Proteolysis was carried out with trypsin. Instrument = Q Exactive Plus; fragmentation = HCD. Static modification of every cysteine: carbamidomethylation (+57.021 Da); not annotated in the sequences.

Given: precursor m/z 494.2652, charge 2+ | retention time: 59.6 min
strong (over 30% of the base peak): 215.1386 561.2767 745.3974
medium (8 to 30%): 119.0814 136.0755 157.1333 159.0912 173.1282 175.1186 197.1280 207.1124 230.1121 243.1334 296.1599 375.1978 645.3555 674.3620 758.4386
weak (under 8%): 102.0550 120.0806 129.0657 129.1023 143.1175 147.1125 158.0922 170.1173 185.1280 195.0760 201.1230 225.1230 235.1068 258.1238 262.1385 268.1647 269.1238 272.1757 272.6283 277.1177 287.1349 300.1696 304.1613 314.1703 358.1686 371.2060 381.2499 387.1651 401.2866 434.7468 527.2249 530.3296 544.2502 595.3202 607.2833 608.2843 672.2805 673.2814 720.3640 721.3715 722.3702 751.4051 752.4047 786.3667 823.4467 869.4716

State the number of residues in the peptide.
Number of residues: 8.

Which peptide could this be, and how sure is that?
EIAIWAER, firm

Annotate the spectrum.
a1 102.0550; int. IA-CO 157.1333; y1-NH3 158.0922; immonium W 159.0912; y1 175.1186; int. IA 185.1280; a2 215.1386; b2-H2O 225.1230; b2 243.1334; int. WA 258.1238; int. IW-CO 272.1757; y4-NH3(2+) 272.6283; y2-NH3 287.1349; b3-H2O 296.1599; int. IW 300.1696; y2 304.1613; b3 314.1703; y3-NH3 358.1686; int. AIW 371.2060; y3 375.1978; int. WAE 387.1651; y4-NH3 544.2502; y4 561.2767; b5-H2O 595.3202; y5 674.3620; y6 745.3974
Probably mixed in: TQIDELLR/2 at m/z 494.28, with b2 230.1121; y3 401.2866; y4 530.3296; y5 645.3555; y6 758.4386